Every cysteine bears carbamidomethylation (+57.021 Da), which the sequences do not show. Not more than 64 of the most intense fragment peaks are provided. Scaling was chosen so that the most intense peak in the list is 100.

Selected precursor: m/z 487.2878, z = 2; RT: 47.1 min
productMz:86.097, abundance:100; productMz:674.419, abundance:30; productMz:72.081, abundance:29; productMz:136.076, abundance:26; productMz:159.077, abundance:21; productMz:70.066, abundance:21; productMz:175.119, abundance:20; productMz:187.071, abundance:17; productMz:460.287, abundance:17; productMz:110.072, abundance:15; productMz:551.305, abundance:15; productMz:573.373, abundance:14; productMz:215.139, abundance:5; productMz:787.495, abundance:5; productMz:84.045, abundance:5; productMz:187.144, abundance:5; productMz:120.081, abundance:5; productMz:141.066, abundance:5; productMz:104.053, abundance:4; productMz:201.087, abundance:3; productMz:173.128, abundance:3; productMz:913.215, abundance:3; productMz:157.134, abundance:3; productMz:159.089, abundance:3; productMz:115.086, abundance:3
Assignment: GEITLSVVR [near certain, 99%]
Modified residues: none | Molecular formula: C42H76N12O14 | Mass error: +0.7 ppm | Matched intensity: 71% | Bonds covered: 5 of 8 | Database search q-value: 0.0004 | Residues the ladder does not order: G1-E2, S6-V8
Fragment annotation: 86.10 (Imm-L/I) | 674.42 (y6+) | 72.08 (Imm-V) | 159.08 (a2+) | 175.12 (y1+) | 187.07 (b2+) | 460.29 (y4+) | 573.37 (y5+) | 215.14 (internal IT) | 787.50 (y7+) | 84.05 (Imm-E-H2O) | 187.14 (internal IT-CO)

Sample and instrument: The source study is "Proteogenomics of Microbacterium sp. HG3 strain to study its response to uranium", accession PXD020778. This one is from Microbacterium sp. Experimental condition: strain: HG3. The protein sample was treated with trypsin for digestion. MS instrument: Q Exactive HF.